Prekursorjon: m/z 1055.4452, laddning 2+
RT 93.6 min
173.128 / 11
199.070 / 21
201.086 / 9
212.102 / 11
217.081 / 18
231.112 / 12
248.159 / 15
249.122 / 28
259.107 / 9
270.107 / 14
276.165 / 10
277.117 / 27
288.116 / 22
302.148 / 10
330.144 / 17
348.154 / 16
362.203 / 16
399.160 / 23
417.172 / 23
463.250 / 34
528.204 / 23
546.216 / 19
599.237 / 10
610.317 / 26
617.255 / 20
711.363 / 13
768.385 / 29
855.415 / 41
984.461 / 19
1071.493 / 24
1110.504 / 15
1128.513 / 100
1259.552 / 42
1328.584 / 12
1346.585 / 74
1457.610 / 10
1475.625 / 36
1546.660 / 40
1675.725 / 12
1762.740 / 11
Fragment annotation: 1128.513 is y11+, 1346.585 is y13+, 1259.552 is y12+, 855.415 is y8+, 1546.660 is y15+, 1475.625 is y14+, 463.250 is y4+, 768.385 is y7+, 249.122 is a2+, 277.117 is b2+, 610.317 is y5+, 1071.493 is y10+, 417.172 is b4-H2O+, 288.116 is internal ASE, 199.070 is internal SE-H2O, 617.255 is b6-H2O+, 546.216 is b5-H2O+, 984.461 is y9+, 217.081 is internal SE, 330.144 is b3-H2O+, 362.203 is y3+, 348.154 is b3+, 1110.504 is y11-H2O+, 248.159 is y2+, 270.107 is internal ASE-H2O, 711.363 is y6+, 1328.584 is y13-H2O+, 1762.740 is y17+, 1457.610 is y14-H2O+, 201.086 is internal EA, 259.107 is b2-H2O+
Peptide matches:
1. EFASEAESMGSESGTFTNTK 0.99
Calculated mass: 2108.8844 Da
Precursor mass error: -4.1 ppm
Matched intensity: 87%
Cleavages seen: 16 of 19
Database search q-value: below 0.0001
Stretches of unproven order: E1-F2, S4-E5, T19-K20

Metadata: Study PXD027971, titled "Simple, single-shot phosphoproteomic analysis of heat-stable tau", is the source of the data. Species in the dataset: Macaca mulatta and Rattus norvegicus. Experimental condition: material: dorsolateral prefrontal cortex; time: 25.3 years of age; age group: aged; extract: heat-stable fraction, total lysate (unenriched). Digested with trypsin. Spectra from Q Exactive.